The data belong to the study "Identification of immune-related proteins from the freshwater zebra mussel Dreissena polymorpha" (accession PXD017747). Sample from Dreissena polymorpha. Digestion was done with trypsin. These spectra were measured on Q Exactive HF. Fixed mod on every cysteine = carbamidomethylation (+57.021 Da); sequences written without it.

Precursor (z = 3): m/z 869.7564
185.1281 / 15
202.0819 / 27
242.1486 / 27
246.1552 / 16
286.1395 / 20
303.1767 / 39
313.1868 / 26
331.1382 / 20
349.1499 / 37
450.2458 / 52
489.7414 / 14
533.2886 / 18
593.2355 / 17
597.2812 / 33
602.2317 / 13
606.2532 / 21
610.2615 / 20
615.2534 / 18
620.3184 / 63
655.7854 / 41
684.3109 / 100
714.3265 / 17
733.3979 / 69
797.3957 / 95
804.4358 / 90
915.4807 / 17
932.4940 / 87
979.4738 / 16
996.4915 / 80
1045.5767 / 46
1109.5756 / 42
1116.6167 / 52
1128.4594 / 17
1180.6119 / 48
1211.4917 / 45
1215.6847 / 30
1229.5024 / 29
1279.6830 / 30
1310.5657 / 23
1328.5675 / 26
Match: NSFGGFSSTQDTVVALQALSM[Oxidation]FGAR
Chance of being right: 99%
Lower-ranked matches: none found
Modified residues: oxidation on M21
Monoisotopic mass: 2606.2435 Da
Error: +1.5 ppm
Bond coverage: 15 of 24
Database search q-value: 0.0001
Source protein: Uncharacterized protein (DPMN_108189, A0A9D4QKP6)
Protein positions: 606-630
Precursor neutral mass: 2606.247 Da
Fragment annotation:
185.1281 / 15 <internal AL>
202.0819 / 27 <b2>
242.1486 / 27 <internal LQ>
246.1552 / 16 <y2>
286.1395 / 20 <?>
303.1767 / 39 <y3>
313.1868 / 26 <internal ALQ>
331.1382 / 20 <b3-H2O>
349.1499 / 37 <b3>
450.2458 / 52 <y4>
489.7414 / 14 <y9-H2O^2>
533.2886 / 18 <?>
593.2355 / 17 <b6-NH3>
597.2812 / 33 <y5>
602.2317 / 13 <?>
606.2532 / 21 <?>
610.2615 / 20 <b6>
615.2534 / 18 <?>
620.3184 / 63 <y6-CH4SO>
655.7854 / 41 <?>
684.3109 / 100 <y6>
714.3265 / 17 <?>
733.3979 / 69 <y7-CH4SO>
797.3957 / 95 <y7>
804.4358 / 90 <y8-CH4SO>
915.4807 / 17 <?>
932.4940 / 87 <y9-CH4SO>
979.4738 / 16 <y9-NH3>
996.4915 / 80 <y9>
1045.5767 / 46 <y10-CH4SO>
1109.5756 / 42 <y10>
1116.6167 / 52 <y11-CH4SO>
1128.4594 / 17 <b11>
1180.6119 / 48 <y11>
1211.4917 / 45 <b12-H2O>
1215.6847 / 30 <y12-CH4SO>
1229.5024 / 29 <b12>
1279.6830 / 30 <y12>
1310.5657 / 23 <b13-H2O>
1328.5675 / 26 <b13>